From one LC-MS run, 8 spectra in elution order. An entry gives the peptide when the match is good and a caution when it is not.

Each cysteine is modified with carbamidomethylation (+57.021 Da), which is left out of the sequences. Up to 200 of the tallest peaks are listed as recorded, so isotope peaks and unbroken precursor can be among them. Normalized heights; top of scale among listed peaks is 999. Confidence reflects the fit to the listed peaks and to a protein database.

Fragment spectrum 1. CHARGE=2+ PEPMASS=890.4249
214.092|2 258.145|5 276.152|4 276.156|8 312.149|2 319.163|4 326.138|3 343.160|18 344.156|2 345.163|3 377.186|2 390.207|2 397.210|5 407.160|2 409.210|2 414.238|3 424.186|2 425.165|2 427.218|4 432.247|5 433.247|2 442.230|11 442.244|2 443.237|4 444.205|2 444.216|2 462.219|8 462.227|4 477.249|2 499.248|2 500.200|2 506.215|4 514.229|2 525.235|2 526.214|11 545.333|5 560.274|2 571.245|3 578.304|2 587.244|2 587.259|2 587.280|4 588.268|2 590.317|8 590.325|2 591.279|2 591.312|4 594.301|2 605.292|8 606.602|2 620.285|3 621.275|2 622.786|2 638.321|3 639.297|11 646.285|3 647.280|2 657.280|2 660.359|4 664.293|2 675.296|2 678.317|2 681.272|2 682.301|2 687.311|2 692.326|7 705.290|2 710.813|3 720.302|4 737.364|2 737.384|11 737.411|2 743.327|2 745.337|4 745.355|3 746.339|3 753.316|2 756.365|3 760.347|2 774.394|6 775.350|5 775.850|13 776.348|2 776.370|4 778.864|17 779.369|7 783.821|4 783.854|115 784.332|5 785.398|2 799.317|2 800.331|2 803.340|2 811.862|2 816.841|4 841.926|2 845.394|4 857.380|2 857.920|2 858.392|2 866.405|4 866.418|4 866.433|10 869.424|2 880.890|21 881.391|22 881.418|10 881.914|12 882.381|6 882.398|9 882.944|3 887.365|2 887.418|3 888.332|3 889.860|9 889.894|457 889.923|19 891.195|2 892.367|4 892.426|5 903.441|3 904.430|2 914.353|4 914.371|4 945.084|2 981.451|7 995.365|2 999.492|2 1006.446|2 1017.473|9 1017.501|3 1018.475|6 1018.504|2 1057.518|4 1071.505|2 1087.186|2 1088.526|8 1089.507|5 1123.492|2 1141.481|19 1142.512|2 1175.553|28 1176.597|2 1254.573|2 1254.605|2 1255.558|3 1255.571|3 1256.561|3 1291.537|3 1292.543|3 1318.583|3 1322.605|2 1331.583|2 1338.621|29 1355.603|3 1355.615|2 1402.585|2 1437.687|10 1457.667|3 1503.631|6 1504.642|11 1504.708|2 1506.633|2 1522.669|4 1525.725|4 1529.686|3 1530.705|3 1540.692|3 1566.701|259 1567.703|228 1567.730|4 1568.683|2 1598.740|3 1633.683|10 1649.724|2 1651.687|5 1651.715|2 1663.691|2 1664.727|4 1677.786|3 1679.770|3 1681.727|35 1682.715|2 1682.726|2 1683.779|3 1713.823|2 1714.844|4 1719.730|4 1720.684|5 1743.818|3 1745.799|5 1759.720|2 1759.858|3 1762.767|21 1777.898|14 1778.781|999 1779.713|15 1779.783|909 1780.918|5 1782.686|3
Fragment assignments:
y3	319.163
y4	432.247
y5	545.333
y6	660.359
y7	774.394
y8	903.441
y9	1017.473
y10	1088.526
y11	1175.553
y12	1338.621
y13	1437.687
y14	1566.701
y14²⁺	783.854
b3	343.160
b4	442.230
b5	605.292
b6	692.326
b9	1006.446
y4-H2O	414.238
y9-H2O	999.492
y10-NH3	1071.505
y14-NH3²⁺	775.350
b3-NH3	326.138
b5-H2O	587.280
b5-NH3	588.268
b6-NH3	675.296
b7-H2O	745.355
b12-NH3	1331.583
prec-H2O²⁺	881.418
prec-NH3²⁺	881.914
y4 M+1	433.247
b4 M+1	443.237
y9 M+1	1018.475
y14 M+1	1567.703
Rank 1: VNEVYSANENDLIDGK 90%
Observed mass: 1778.835 Da | Order not shown by the fragments: V1-N2, D14-K16

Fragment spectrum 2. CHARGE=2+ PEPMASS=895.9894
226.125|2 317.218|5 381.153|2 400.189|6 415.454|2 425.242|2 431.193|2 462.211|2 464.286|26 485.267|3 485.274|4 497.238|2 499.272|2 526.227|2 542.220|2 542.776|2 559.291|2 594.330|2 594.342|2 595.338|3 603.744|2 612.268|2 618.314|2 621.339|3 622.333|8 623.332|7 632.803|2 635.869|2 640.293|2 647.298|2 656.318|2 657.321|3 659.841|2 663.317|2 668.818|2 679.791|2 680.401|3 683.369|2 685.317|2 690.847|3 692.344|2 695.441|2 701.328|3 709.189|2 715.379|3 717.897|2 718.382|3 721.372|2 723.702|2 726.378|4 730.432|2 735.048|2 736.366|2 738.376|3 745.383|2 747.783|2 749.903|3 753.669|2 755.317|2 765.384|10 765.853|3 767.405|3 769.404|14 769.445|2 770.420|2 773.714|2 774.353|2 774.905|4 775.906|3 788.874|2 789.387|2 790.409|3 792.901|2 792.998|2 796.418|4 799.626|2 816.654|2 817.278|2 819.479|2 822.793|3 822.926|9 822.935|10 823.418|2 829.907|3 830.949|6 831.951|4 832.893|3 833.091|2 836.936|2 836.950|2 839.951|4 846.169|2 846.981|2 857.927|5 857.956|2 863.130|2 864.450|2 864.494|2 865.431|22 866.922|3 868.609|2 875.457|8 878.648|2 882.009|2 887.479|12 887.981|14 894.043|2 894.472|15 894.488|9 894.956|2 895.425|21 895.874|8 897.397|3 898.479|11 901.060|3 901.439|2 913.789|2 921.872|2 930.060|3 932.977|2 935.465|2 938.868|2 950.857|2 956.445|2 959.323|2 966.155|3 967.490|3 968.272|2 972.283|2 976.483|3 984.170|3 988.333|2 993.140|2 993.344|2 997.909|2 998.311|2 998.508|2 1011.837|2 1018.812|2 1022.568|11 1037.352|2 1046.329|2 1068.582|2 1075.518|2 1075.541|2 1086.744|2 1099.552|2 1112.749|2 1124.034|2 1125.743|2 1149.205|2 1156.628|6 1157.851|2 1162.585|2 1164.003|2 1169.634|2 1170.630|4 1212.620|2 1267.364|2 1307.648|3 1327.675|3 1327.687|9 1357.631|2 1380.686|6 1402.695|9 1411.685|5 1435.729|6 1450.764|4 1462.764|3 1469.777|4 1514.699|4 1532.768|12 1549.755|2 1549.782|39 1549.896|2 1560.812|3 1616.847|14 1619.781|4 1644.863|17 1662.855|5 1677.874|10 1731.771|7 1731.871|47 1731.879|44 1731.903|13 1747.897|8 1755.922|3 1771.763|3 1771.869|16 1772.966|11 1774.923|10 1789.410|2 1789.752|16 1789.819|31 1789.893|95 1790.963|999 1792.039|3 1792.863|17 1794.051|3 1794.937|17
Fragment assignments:
y3	317.218
y4	464.286
y6	726.378
y9	1022.568
y10	1169.634
y12	1435.729
y12²⁺	718.382
y13	1549.782
y14	1677.874
b4	485.274
b5	622.333
b6	769.404
b11	1327.687
b14	1644.863
b14²⁺	822.935
y13-NH3	1532.768
a5	594.342
prec-NH3²⁺	887.479
prec	1790.963
b5 M+1	623.332
prec-NH3²⁺ M+1	887.981
Rank 1: IKNEHFKPAFDFGLK 90%
Observed mass: 1789.964 Da | Order not shown by the fragments: K7-A9, F10-D11, G13-L14

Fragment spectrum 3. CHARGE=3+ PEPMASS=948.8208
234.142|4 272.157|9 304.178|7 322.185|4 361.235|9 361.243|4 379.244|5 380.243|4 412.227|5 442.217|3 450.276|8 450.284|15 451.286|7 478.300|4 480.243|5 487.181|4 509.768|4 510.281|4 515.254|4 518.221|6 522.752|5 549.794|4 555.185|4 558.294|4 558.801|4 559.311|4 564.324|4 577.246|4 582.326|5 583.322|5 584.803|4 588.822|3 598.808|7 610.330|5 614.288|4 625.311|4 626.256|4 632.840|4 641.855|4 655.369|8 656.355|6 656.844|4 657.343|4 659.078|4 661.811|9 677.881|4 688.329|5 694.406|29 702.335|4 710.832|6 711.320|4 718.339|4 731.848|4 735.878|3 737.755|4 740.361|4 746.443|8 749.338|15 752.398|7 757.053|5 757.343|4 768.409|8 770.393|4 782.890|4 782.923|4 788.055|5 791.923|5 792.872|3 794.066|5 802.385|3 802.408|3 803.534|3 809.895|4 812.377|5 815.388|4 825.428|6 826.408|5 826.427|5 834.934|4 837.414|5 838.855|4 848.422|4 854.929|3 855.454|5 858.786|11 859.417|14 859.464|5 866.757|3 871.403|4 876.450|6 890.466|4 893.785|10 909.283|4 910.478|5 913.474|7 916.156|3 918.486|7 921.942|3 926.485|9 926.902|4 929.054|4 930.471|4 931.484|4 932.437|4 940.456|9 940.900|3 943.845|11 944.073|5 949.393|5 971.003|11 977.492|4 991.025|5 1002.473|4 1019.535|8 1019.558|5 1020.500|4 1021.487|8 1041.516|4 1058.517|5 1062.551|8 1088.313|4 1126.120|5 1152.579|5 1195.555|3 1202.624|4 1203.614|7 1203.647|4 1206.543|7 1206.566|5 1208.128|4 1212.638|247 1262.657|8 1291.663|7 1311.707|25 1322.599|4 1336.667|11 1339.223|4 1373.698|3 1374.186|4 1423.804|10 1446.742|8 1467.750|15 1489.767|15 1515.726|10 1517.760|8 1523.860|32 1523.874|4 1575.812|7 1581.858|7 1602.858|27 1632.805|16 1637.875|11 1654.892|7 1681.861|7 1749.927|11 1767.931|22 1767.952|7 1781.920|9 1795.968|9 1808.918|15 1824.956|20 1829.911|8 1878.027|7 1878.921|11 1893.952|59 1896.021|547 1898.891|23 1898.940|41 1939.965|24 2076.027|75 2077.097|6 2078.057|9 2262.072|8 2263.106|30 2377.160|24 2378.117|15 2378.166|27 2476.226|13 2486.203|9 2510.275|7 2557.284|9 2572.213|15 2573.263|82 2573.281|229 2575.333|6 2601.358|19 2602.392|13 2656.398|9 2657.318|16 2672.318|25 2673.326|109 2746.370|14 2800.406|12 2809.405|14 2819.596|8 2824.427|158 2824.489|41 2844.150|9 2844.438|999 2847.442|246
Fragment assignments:
y7	848.422
y9²⁺	509.768
y10²⁺	558.294
y11	1212.638
y12	1311.707
y12²⁺	656.355
y14	1523.860
y16	1767.931
y17	1824.956
y18	1939.965
y20	2263.106
y21	2377.160
y22	2476.226
y23	2573.281
b6	582.326
b7	768.409
b9	1020.500
b11	1206.566
b13²⁺	710.832
b15	1632.805
y8-NH3	930.471
y16-H2O	1749.927
y24-NH3	2657.318
b5-H2O	450.276
b9-H2O	1002.473
b14-H2O	1515.726
prec	2844.438
internal PVNWHD	749.338
y21 M+1	2378.166
Rank 1: VATPVNWHDGEDVIVPPAVSTEEARR 90%
Observed mass: 2843.441 Da | Order not shown by the fragments: V1-T3, A18-V19, S20-R26
Probably mixed in: KHLAPFPPSSPCVALFK (2+), giving b3 379.244, b4 450.284, y4 478.300, b6 694.406, y11 1202.624, y13 1446.742, b14 1489.767, b15 1602.858

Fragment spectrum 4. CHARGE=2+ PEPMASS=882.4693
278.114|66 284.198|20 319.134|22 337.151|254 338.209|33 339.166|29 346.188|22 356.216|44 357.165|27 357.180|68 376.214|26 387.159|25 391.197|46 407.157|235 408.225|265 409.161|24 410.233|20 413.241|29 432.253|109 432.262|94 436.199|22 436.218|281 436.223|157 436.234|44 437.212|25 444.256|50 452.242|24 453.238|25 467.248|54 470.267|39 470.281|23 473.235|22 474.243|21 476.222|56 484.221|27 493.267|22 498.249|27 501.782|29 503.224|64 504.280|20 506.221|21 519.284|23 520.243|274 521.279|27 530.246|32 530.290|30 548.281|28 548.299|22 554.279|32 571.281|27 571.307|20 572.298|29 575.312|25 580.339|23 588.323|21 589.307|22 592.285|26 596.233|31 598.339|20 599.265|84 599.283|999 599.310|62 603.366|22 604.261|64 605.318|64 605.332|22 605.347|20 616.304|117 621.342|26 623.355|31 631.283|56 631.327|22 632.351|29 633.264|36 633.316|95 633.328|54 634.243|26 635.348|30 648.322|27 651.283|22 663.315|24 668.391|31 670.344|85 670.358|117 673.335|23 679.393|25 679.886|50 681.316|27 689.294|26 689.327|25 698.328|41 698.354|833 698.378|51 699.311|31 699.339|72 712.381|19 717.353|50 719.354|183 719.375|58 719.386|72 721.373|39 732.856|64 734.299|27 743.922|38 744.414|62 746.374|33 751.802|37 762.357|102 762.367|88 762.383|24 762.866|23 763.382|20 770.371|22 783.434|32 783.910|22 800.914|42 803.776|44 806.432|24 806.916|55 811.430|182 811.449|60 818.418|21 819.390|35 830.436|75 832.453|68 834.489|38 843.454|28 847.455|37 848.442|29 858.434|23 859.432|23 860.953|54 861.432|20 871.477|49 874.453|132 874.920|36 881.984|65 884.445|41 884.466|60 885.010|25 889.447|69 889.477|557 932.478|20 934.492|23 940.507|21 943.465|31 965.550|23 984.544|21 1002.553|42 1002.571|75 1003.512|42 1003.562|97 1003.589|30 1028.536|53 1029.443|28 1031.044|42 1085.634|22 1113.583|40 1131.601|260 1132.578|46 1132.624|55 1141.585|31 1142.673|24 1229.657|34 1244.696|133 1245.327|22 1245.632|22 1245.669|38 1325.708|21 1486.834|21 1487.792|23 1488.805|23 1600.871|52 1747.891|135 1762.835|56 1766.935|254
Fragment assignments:
y3	432.253
y6	719.375
y7	832.453
y8	889.477
y9	1002.553
y9²⁺	501.782
y10	1131.601
y11	1244.696
y12²⁺	679.393
y13	1486.834
y13²⁺	743.922
y14	1600.871
b2	278.114
b3	407.157
b4	520.243
b5	633.328
b6	762.367
b8	932.478
y4-NH3	530.246
y7-NH3²⁺	408.225
y8-H2O	871.477
y8-H2O²⁺	436.234
y9-H2O	984.544
y9-NH3²⁺	493.267
y10-H2O	1113.583
b4-NH3	503.224
b5-NH3	616.304
b7-NH3	858.434
b9-NH3	1028.536
b14-NH3²⁺	800.914
a5	605.332
internal LGI	284.198
internal ELL-H2O	338.209
internal NEL-H2O	339.166
internal ELL	356.216
internal NEL	357.180
internal LELG	413.241
b7-NH3 M+1	859.432
Rank 1: YNELLELGITADREK 99%
Observed mass: 1762.924 Da | Order not shown by the fragments: T10-D12, R13-K15

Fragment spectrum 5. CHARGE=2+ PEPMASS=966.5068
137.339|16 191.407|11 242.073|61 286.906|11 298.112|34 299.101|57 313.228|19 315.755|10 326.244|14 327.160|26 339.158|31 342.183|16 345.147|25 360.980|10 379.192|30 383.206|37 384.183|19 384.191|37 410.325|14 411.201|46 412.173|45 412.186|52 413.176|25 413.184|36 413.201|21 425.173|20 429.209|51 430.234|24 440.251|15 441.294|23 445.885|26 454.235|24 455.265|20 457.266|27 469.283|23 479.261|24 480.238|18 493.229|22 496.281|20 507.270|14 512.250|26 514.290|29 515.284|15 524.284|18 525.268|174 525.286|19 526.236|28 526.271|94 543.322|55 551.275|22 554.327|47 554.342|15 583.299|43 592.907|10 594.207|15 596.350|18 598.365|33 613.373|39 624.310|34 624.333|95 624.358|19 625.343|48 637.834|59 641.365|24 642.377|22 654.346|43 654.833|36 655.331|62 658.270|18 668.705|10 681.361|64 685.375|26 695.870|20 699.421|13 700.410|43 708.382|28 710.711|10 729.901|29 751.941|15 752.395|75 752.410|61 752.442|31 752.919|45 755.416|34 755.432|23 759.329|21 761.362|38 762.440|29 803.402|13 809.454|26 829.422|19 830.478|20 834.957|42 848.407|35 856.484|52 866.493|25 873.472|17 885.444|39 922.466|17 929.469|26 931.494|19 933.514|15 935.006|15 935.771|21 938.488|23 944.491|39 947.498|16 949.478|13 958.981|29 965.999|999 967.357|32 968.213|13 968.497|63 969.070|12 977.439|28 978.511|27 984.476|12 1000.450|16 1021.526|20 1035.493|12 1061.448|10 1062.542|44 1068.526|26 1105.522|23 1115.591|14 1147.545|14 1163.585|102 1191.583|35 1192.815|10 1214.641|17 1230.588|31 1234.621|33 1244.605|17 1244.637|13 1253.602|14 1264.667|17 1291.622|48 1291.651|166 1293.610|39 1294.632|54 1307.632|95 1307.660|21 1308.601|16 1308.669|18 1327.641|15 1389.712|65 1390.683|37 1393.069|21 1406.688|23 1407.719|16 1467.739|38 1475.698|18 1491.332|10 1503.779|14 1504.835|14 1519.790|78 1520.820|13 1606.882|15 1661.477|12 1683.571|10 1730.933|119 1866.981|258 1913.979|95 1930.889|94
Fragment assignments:
y5	543.322
y6	699.421
y8	931.494
y9	1062.542
y10	1163.585
y11	1234.621
y12	1291.651
y13²⁺	695.870
y14	1503.779
y14²⁺	752.410
y17	1730.933
b5	429.209
b7	641.365
b14	1389.712
b3-NH3	242.073
b4-H2O	298.112
b4-NH3	299.101
b5-H2O	411.201
b5-NH3	412.186
b6-H2O	524.284
b6-NH3	525.268
b7-NH3	624.333
b8-NH3	681.361
b9-NH3	752.395
b11-NH3	984.476
a7	613.373
internal LLV	326.244
b6-NH3 M+1	526.271
Rank 1: SNGGLLVGATMTMRPDLAK 90%
Observed mass: 1930.999 Da | Order not shown by the fragments: S1-N2, G3-L5, T12-M13, P15-K19

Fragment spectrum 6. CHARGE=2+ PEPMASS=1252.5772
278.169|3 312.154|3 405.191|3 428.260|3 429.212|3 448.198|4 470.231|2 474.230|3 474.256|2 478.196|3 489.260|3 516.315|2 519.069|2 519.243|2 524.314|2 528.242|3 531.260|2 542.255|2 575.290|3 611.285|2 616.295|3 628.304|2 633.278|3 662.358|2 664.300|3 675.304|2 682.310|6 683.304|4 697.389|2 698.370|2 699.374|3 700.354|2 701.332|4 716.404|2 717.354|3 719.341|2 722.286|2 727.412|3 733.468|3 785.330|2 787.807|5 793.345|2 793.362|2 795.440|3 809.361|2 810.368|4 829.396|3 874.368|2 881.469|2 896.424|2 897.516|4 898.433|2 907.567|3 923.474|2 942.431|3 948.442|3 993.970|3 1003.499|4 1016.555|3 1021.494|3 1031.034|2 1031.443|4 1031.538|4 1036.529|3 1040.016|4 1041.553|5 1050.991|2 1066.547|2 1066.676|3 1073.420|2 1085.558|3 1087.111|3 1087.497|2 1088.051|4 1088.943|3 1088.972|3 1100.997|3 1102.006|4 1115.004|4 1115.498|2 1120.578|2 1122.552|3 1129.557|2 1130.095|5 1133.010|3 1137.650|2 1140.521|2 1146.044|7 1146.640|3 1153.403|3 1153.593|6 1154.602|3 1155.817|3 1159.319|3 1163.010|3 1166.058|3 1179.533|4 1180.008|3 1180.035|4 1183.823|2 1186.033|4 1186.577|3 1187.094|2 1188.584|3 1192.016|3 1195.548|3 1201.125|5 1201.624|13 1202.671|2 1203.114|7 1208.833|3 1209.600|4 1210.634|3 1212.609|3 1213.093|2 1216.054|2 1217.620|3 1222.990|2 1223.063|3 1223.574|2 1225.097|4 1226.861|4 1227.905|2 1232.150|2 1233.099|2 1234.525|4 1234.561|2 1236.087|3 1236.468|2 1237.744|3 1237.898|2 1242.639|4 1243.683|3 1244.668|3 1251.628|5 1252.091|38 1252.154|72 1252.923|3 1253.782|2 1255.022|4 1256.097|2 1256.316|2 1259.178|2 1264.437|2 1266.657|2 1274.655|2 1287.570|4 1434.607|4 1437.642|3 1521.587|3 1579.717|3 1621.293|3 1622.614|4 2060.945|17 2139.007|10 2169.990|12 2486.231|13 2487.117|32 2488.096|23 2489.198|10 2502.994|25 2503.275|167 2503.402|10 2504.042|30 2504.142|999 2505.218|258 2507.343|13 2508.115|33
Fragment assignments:
y3	405.191
y4	519.243
y5	682.310
y6	810.368
y16	2060.945
y19²⁺	1195.548
b6	719.341
b8	948.442
b11	1287.570
b12	1434.607
b18²⁺	1115.004
b19²⁺	1179.533
y5-H2O	664.300
y6-NH3	793.345
b3-NH3	312.154
b6-H2O	701.332
b7-H2O	829.396
prec	2504.142
b18²⁺ M+1	1115.498
b19²⁺ M+1	1180.035
Rank 1: NTIDFQQTHSDFFLQYNEEK 60%
Observed mass: 2503.140 Da

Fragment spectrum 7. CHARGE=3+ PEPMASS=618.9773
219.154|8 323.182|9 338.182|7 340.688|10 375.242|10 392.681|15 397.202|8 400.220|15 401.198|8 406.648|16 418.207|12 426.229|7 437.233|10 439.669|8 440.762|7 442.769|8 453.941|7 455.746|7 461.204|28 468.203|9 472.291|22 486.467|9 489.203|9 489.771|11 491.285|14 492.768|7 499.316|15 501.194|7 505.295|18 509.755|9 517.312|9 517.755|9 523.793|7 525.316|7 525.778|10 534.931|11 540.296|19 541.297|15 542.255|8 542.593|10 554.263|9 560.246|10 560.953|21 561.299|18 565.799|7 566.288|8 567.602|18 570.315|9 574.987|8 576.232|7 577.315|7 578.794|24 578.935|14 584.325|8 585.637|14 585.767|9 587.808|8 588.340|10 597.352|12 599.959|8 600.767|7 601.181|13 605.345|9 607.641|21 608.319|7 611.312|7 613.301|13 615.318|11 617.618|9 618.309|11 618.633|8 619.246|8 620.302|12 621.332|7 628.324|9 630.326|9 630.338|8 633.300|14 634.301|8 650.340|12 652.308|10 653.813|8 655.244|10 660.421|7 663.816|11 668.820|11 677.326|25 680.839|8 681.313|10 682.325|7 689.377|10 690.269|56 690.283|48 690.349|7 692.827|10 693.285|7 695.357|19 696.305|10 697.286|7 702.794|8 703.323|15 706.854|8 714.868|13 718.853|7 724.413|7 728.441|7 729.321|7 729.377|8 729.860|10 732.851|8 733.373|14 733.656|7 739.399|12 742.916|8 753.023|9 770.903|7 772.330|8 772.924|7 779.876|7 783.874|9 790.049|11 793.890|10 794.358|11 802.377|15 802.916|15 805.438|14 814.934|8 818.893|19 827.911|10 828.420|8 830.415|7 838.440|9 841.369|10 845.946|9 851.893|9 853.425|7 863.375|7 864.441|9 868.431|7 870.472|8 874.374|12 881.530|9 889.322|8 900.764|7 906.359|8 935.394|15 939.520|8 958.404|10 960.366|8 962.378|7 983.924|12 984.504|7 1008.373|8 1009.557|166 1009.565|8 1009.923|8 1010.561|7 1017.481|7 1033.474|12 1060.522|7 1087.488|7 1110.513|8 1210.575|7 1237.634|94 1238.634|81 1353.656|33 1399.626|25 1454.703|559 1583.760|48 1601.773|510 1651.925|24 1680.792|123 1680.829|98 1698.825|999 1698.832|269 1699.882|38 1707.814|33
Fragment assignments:
y4	540.296
y6	724.413
y7²⁺	440.762
y8	1009.557
y11	1353.656
y11²⁺	677.326
y12	1454.703
y13	1601.773
y14	1698.825
b15	1680.792
y11-NH3²⁺	668.820
y12-H2O²⁺	718.853
y13-H2O	1583.760
prec-NH3³⁺	613.301
internal PFTD	461.204
internal PFTDND	690.269
y8 M+1	1010.561
Rank 1: GVPFTDNDERAIFFAR 90%
Observed mass: 1853.910 Da | Order not shown by the fragments: G1-V2, D6-D8, A11-I12, F13-A15

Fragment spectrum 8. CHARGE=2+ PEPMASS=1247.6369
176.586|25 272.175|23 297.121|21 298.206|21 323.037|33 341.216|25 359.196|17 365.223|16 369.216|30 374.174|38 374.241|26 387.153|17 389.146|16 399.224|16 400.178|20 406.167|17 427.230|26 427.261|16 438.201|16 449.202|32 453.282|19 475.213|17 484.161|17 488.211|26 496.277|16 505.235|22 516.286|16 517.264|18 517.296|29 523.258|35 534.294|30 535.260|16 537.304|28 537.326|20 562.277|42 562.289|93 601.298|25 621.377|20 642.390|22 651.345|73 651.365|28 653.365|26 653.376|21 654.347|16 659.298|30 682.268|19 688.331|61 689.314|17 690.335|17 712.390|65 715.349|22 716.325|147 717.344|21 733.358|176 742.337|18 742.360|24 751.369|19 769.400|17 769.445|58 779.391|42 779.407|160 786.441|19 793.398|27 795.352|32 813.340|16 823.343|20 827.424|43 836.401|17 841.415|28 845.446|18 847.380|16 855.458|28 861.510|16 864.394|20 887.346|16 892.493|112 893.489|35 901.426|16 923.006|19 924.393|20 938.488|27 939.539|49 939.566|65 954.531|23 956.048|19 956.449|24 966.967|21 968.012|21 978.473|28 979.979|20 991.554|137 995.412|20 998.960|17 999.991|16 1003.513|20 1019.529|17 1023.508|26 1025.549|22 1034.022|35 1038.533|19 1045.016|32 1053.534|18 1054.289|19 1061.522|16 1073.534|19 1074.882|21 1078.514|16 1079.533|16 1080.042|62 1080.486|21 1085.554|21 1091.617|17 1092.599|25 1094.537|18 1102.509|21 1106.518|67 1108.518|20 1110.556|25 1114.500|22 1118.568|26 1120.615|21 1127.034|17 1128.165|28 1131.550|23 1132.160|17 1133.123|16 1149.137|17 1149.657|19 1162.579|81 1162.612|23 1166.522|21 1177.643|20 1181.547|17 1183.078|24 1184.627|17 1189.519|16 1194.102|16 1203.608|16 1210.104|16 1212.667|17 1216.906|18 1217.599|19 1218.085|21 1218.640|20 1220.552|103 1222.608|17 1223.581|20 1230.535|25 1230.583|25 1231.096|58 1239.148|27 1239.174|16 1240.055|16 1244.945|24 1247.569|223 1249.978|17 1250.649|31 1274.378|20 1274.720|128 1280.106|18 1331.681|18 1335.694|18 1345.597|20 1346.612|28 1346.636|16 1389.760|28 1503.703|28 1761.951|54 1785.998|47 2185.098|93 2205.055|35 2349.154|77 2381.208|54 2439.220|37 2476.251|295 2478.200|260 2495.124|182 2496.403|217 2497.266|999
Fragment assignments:
y3	374.241
y4	537.304
y5	651.345
y6	779.407
y7	892.493
y8	991.554
y10	1177.643
y11	1274.720
y15	1761.951
y16²⁺	938.488
y20²⁺	1162.579
y21	2381.208
b4	449.202
b5	562.289
b7	733.358
b10	1106.518
b11	1220.552
b14	1503.703
b6-H2O	601.298
b7-H2O	715.349
b7-NH3	716.325
a5	534.294
prec-NH3²⁺	1239.148
internal VIQ	341.216
internal PFE	374.174
y7 M+1	893.489
Rank 1: LGYDIGNPFENPSVVIQNYINK 99%
Observed mass: 2493.259 Da | Order not shown by the fragments: Y3-D4, P8-E10, S13-V14, I20-K22

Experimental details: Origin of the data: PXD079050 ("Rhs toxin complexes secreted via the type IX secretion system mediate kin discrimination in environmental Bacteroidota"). Organism(s): Chryseobacterium nematophagum. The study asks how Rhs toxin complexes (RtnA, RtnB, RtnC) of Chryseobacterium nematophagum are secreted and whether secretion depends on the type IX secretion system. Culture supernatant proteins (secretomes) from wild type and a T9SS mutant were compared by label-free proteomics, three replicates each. Sample conditions: material: culture supernatant (secreted proteins); time: overnight culture; extract: TCA precipitation. The peptides come from proteins digested with trypsin. Analysis was carried out on timsTOF HT.